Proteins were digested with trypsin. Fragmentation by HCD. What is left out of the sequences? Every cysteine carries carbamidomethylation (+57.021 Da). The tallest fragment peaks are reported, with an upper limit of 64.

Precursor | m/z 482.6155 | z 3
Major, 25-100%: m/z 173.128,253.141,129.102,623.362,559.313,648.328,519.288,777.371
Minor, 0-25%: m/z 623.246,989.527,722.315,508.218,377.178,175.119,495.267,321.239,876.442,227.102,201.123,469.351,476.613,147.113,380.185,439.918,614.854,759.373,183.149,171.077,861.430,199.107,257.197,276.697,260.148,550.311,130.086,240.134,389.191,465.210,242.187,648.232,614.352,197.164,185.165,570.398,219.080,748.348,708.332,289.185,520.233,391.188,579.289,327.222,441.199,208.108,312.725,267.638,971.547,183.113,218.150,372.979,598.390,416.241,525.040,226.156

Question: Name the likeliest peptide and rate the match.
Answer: {"SLKKLVEESREK": "almost certain, 99%"}

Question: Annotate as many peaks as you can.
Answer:
- 129.102: y1-H2O
- 130.086: y1-NH3
- 147.113: y1
- 173.128: a2
- 183.113: b2-H2O
- 201.123: b2
- 242.187: int. LK
- 257.197: int. KK
- 260.148: y4++
- 276.697: b5-H2O++
- 380.185: y6-H2O++
- 389.191: y6++
- 469.351: int. KKLV
- 476.613: p-H2O+++
- 495.267: y8++
- 519.288: y4
- 550.311: y9-H2O++
- 559.313: y9++
- 570.398: b5
- 614.352: y10-H2O++
- 614.854: y10-NH3++
- 623.362: y10++
- 648.328: y5
- 777.371: y6
- 876.442: y7
- 989.527: y8